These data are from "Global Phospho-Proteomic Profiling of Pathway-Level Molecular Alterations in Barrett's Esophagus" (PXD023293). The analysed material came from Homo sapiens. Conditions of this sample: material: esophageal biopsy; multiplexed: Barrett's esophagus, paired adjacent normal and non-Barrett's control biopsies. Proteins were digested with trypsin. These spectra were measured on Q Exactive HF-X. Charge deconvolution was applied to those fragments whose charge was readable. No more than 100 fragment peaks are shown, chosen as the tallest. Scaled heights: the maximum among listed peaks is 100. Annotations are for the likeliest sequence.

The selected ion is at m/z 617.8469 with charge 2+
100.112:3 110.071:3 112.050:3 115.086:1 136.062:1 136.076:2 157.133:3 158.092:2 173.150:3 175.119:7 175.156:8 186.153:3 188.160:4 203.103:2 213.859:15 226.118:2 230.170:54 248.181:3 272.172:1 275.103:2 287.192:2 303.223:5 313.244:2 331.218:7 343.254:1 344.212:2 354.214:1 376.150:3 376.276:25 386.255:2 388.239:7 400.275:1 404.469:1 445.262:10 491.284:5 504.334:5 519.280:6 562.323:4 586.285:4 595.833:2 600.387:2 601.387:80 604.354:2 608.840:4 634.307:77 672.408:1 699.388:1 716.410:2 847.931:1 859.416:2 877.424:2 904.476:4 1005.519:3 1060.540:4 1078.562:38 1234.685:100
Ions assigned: PQ internal (226.118); cleaved tag (230.170); a1+ (303.223); b1+ (331.218); y1+ (376.276); b2+ (388.239); a3+ (491.284); y2+ (504.334); b3+ (519.280); y3+ (601.387); precursor-H2O++ (608.840); b4+ (634.307); y4-NH3+ (699.388); y4+ (716.410); b6+ (859.416); y6+ (904.476); precursor+ (1234.685)
First choice: (+229.16)-TGMDPQK(+229.16)
Probability: 99%
Mods: a TMT 6/10/11-plex tag on the N-terminus and a TMT 6/10/11-plex tag on K7
Calculated mass: 1233.6793 Da
Intensity explained: 72%
Bond coverage: 6 of 6
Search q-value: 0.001